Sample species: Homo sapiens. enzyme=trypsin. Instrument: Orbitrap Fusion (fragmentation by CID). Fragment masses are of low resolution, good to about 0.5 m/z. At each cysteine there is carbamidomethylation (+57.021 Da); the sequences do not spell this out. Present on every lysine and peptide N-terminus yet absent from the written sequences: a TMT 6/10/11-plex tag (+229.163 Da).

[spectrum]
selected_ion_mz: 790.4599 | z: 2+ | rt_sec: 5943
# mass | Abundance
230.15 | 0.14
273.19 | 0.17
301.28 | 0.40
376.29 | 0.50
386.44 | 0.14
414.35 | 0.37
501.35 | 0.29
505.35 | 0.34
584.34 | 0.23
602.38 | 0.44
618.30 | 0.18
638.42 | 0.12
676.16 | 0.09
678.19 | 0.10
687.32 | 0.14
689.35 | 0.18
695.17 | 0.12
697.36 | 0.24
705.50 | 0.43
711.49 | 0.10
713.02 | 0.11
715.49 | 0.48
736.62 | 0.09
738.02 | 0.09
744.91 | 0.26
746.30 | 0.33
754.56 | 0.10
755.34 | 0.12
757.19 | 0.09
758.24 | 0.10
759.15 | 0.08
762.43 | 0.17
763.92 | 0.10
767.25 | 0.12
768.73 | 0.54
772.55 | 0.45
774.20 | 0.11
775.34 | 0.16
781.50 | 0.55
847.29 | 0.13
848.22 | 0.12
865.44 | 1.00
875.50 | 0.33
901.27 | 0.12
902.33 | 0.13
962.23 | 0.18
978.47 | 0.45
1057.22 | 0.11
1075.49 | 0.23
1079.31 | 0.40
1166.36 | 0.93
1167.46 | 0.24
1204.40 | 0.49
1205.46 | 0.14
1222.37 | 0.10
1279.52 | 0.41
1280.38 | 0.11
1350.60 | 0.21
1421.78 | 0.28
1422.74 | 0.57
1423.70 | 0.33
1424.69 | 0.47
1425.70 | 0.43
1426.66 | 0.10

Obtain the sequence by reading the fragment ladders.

Taking the precursor at m/z 790.4599 with its charge of 2+, we get a neutral mass of 1578.905 Da.

The y-ion series, read from the C-terminus, with a start of 19.018 (water plus a proton):
y1 376.29: +357.27 = K(+229.16)
y2 505.35: +129.06 = E
y3 618.30: +112.95 = L/I
y4 705.50: +87.20 = S
y5 865.44: +159.94 = C(+57.02)
y6 978.47: +113.03 = L/I
y7 1079.31: +100.84 = T
y8 1166.36: +87.05 = S
y9 1279.52: +113.16 = L/I
How far from the last y ion to MH+? 300.39 = A with the terminal +229.16

b series | from N-terminus | start H+ (1.007):
b1 301.28: +300.27 = A with the terminal +229.16
b2 414.35: +113.07 = L/I
b3 501.35: +87.00 = S
b4 602.38: +101.03 = T
b5 715.49: +113.11 = L/I
b6 875.50: +160.01 = C(+57.02)
b8 1075.49: +199.99 = a gap (could be A + E, or L/I + S, or T + V, in either order)
Taking water and the last b ion from MH+ leaves 486.41 = a gap (could be E + K(+229.16), in either order)

Result: AISTICSLEK, 1578.906 Da (calculated). Note that the steps do not separate L from I.

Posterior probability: 99%
Peak identities: 865.44 y5, 1166.36 y8, 781.50 prec-H2O(2+), 376.29 y1, 715.49 b5, 978.47 y6, 602.38 b4, 705.50 y4, 1279.52 y9, 301.28 b1, 1079.31 y7, 414.35 b2, 505.35 y2, 875.50 b6, 501.35 b3, 1167.46 y8+i, 697.36 b5-H2O, 584.34 b4-H2O, 1075.49 b8, 618.30 y3, 273.19 a1, 386.44 a2, 1280.38 y9+i